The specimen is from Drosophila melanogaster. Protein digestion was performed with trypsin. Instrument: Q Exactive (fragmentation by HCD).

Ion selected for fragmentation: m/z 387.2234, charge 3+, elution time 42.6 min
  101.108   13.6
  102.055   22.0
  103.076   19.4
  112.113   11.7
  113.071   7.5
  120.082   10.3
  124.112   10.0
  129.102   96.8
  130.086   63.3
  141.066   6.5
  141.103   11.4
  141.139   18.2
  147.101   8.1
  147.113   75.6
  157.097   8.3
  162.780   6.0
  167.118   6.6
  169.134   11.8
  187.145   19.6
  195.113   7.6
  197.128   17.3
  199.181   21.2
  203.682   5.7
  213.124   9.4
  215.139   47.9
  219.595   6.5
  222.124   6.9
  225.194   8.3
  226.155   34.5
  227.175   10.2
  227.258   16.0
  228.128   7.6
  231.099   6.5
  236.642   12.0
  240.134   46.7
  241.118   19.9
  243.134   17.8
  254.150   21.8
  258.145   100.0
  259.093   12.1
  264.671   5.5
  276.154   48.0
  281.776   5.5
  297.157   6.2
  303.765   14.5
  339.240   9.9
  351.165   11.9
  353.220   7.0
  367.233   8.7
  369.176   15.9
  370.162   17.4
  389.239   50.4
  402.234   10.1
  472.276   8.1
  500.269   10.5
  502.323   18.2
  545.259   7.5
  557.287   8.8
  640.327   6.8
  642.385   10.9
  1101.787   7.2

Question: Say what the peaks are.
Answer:
y1	147.113
y2	276.154
y3	389.239
y4	502.323
b2	258.145
b4	500.269
b5	557.287
y1-H2O	129.102
y1-NH3	130.086
y6-H2O	642.385
b2-H2O	240.134
b2-NH3	241.118
b3-H2O	369.176
b3-NH3	370.162
b6-H2O	640.327
a1	101.108
a4	472.276
int. TL-CO	187.145
int. TL-H2O	197.128
int. LL-CO	199.181
int. TL	215.139
int. LL	227.175
int. EE-CO	231.099
int. EI	243.134
int. EE	259.093
immonium E	102.055

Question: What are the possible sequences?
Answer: KEEIGTLLEK
Posterior probability: 99%

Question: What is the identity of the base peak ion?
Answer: The ion b2 accounts for m/z 258.145: the first 2 residues (KE), charge 1+.

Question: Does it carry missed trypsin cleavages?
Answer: Yes, 1; the enzyme did not cut after K1.